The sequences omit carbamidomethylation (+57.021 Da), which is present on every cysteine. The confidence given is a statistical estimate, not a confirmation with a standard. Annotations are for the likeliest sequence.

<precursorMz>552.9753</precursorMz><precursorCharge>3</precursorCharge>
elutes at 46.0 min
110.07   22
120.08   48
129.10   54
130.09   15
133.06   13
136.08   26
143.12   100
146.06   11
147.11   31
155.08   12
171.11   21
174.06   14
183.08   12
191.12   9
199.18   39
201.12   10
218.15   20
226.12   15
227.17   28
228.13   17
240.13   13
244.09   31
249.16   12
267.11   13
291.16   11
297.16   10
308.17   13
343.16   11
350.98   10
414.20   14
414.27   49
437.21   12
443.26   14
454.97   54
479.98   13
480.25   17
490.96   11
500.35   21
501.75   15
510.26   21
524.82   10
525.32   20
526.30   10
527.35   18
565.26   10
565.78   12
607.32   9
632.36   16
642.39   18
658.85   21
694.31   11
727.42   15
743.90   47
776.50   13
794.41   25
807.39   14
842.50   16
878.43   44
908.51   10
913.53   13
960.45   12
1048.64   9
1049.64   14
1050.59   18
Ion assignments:
110.07: immonium H
129.10: y1-H2O
130.09: y1-NH3
143.12: a2
147.11: y1
171.11: b2
228.13: b3
308.17: internal GIH
414.27: y4
437.21: internal GIHE
527.35: y5
565.78: b11++
607.32: b6
642.39: y6
658.85: y12++
743.90: y14++
842.50: y8
913.53: y9
1050.59: y10
Peptide candidates:
- GIGIHEHASIDLPGIK (0.99)
Chemical formula: C74H121N21O22; Calculated monoisotopic mass: 1655.8995 Da; From protein: DNA damage-binding protein 1 (DDB1, Q16531); Position in protein: 393-408; Organism: Homo sapiens; Observed mass: 1655.904 Da

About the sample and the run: Sample organism: Homo sapiens. Dissociation method: HCD.